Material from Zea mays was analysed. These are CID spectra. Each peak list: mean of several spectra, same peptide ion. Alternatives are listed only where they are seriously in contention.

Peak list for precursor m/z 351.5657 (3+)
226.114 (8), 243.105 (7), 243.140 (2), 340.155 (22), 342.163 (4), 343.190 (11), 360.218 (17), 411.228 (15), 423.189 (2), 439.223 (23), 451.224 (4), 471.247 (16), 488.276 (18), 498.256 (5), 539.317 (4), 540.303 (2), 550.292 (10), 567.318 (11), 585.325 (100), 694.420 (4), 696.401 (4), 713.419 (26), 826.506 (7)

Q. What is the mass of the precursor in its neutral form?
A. 1051.675 Da, found by subtracting 1.00728 from the m/z and multiplying the difference by 3.

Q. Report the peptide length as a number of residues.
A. 9 residues.

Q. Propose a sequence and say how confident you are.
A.
* LLLKPQNVK (0.99)

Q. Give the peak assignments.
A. int PQ at 226.11; int QN at 243.11; int PQN at 340.16; y3-17 at 343.19; y3 at 360.22; int PQNV at 439.22; y4-17 at 471.25; y4 at 488.28; y5 at 585.33; y6-17 at 696.40; y6 at 713.42; y7 at 826.51

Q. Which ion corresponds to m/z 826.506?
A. The peak at m/z 826.506 comes from y7, that is, the last 7 residues (LKPQNVK), charge 1+.

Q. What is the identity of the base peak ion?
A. That peak, m/z 585.325, is y5: the last 5 residues (PQNVK), charge 1+.